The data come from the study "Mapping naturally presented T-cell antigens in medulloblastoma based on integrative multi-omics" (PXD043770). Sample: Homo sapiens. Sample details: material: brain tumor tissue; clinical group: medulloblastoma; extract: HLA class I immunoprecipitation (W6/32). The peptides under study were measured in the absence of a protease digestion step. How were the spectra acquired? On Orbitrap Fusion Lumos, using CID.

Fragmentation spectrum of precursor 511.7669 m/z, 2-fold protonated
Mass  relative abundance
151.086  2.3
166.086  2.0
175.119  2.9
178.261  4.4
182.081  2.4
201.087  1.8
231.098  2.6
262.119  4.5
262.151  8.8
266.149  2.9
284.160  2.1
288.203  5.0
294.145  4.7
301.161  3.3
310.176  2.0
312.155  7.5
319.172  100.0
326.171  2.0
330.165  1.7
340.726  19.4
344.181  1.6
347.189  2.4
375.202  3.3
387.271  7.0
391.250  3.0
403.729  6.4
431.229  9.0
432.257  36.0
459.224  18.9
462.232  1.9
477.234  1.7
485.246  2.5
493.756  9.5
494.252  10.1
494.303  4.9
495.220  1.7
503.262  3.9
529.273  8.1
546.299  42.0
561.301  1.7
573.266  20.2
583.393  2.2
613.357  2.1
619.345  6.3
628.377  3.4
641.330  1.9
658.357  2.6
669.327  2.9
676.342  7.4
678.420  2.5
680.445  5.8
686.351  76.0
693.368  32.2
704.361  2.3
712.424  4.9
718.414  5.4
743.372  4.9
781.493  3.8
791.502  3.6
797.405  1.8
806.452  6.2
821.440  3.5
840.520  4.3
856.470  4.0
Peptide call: NSFLELSGR
Match probability: 0.95
Chemical formula: C44H71N13O15
Calculated mass: 1021.5193 Da
Bond coverage: 4 of 8
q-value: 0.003
Protein match: Hormone-sensitive lipase (LIPE, Q05469)
Protein positions: 829-837
Protein's organism: Homo sapiens
Precursor neutral mass: 1021.519 Da
Fragment annotation: y1 (175.12), y3-H2O (301.16), int ELS-H2O (312.16), y3 (319.17), int ELS (330.17), y4 (432.26), b4 (462.23), int SFLE (477.23), y5 (561.30), b5-H2O (573.27), b6-H2O (686.35), b6 (704.36)
Apparently also in the isolation window: TEIAVVVKY, charge 2, m/z 511.30; its peaks: y1 (182.08), b2 (231.10), y2 (310.18), b3 (344.18), b6 (613.36), y6 (678.42), b7 (712.42), y7 (791.50), b8 (840.52)